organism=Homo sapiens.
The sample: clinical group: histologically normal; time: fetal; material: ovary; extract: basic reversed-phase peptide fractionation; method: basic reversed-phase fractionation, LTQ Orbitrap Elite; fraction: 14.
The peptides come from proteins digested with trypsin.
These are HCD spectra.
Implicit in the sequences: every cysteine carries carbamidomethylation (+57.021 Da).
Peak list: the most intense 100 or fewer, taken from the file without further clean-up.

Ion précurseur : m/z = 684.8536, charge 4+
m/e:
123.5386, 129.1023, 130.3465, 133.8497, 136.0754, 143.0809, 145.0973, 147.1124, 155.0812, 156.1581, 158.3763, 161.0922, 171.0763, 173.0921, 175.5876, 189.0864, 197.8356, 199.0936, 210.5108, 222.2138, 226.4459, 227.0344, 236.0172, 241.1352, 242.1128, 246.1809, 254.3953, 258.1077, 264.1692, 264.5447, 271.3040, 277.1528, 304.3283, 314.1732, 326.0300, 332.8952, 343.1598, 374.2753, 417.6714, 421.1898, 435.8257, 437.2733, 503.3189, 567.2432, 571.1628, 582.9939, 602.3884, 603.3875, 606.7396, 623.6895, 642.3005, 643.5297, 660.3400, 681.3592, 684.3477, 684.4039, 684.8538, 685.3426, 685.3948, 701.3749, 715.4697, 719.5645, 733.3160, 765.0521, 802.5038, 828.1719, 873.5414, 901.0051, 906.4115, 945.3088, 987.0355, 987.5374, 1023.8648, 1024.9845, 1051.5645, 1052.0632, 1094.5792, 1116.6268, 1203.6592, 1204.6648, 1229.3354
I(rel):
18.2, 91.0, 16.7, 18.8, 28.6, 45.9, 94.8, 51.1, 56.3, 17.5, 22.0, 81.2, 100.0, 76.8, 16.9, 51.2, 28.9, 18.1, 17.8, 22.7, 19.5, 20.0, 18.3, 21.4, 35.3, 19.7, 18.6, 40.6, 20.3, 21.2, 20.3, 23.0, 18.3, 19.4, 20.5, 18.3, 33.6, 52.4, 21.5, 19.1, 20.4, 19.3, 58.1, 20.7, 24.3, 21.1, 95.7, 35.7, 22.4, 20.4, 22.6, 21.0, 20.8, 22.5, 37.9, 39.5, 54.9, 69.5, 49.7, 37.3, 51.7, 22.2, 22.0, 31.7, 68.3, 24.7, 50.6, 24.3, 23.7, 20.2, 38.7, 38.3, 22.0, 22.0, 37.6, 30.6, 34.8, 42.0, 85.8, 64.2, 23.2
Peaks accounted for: y1 147.1124; y2 246.1809; y3 374.2753; y4 503.3189; y5 602.3884; y6 715.4697; y7 802.5038; y8 873.5414; y8²⁺ 437.2733; y11 1116.6268; y12 1203.6592; y18²⁺ 901.0051; y20²⁺ 987.0355; y23²⁺ 1094.5792; b2 173.0921; y1-H2O 129.1023; b2-H2O 155.0812; b3-H2O 242.1128; b4-H2O 343.1598; a2 145.0973; parent⁴⁺ 684.8538; int TS-CO 161.0922; int TS-H2O 171.0763; int TS 189.0864; int GEA 258.1077; int EAL 314.1732; y5 isotope 603.3875; y20²⁺ isotope 987.5374; y12 isotope 1204.6648
Potential peptides: {"ATSTSTSGAGDVGKEALSGGEASLVEKVK": "firm"}
Chemical formula: C113H194N32O46
Calculated mass: 2735.3825 Da
Error: +1.0 ppm
From protein: MAP7 domain-containing protein 2 (MAP7D2, Q96T17)
Location: 229-257
Taxon: Homo sapiens
Order not fixed by the main ion series: A1-T2, S3-T6, S7-A9, G10-D11, V12-L17, G19-E21